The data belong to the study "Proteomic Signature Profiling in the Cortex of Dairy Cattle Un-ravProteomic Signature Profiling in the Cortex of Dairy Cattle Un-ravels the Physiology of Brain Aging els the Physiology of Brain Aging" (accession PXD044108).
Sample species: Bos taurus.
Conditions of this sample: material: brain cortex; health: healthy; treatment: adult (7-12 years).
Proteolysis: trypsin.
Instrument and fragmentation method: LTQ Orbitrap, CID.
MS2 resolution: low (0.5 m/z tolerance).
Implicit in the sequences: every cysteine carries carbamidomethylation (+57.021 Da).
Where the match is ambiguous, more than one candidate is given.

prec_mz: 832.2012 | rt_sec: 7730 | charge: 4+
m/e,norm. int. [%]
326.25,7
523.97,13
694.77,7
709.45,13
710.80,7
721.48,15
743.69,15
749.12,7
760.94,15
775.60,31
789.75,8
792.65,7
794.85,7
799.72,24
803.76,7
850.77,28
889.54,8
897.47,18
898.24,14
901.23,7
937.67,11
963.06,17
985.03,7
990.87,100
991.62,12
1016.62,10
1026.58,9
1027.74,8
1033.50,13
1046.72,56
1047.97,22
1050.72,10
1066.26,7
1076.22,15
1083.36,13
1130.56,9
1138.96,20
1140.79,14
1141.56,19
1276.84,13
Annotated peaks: 721.48: y6, 850.77: y7, 1046.72: y9, 523.97: y9^2, 1276.84: y11, 1138.96: y19^2, 990.87: y25^3, 1033.50: y26^3, 937.67: b8, 1050.72: b9, 897.47: b15^2, 1076.22: b18^2, 1140.79: b19^2, 760.94: b19^3, 1016.62: y17^2 or b17-18^2
Best match: DIKPQLELIEDEEKLKQTEPVEAYVIQK 90%
Explained intensity: 55%
Bonds covered: 10 of 27
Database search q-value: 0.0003
Organism: Bos taurus
Observed mass: 3324.776 Da
Residues whose order the peaks leave open: D1-I2, P4-L8, E10-L15, K16-Q17, P20-V21, A23-K28